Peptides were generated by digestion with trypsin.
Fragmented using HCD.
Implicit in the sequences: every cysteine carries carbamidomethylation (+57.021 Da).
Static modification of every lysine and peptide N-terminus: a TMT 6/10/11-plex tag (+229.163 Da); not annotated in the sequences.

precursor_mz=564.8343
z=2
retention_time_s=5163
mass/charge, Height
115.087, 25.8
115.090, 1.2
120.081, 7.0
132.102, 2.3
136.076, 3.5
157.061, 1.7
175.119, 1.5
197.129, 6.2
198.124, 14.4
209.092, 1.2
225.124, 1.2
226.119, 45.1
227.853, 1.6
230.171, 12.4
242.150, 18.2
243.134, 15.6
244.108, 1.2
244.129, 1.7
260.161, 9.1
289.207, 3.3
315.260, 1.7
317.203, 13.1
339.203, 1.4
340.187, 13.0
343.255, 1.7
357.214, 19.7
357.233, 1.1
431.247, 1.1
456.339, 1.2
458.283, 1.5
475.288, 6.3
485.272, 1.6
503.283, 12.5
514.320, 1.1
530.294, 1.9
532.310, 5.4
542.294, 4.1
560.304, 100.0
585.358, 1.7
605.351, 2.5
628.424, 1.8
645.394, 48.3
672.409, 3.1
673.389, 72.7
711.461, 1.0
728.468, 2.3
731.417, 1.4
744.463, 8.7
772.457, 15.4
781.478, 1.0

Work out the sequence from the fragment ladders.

Precursor: m/z 564.8343; charge: 2+; neutral mass: 1127.654 Da.

y series | from C-terminus | start H2O + H+ (19.018):
y1 132.102: +113.084 = L/I
y2 260.161: +128.059 = Q
y3 357.214: +97.053 = P
From the final y ion to the whole peptide (MH+): 771.45 = a stretch that the mass alone does not identify

b series | from N-terminus | start H+ (1.007):
b1 317.203: +316.196 = S with the terminal +229.16
b2 503.283: +186.080 = W
b3 560.304: +57.021 = G
b4 673.389: +113.085 = L/I
b5 772.457: +99.068 = V
From the last b ion to the whole peptide (MH+, less water): 338.19 = a stretch that the mass alone does not identify

Match: SWGIVPQL, calculated mass 1127.654 Da. These steps cannot tell L from I.

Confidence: near certain
Fragment assignments: 132.102 (y1+), 197.129 (internal VP), 198.124 (internal PQ-CO), 226.119 (internal PQ), 230.171 (intact tag), 242.150 (y2-H2O+), 243.134 (y2-NH3+), 244.108 (internal WG), 260.161 (y2+), 289.207 (a1+), 317.203 (b1+), 339.203 (y3-H2O+), 340.187 (y3-NH3+), 357.214 (y3+), 475.288 (a2+), 485.272 (b2-H2O+), 503.283 (b2+), 532.310 (a3+), 542.294 (b3-H2O+), 560.304 (b3+), 645.394 (a4+), 673.389 (b4+), 744.463 (a5+), 772.457 (b5+)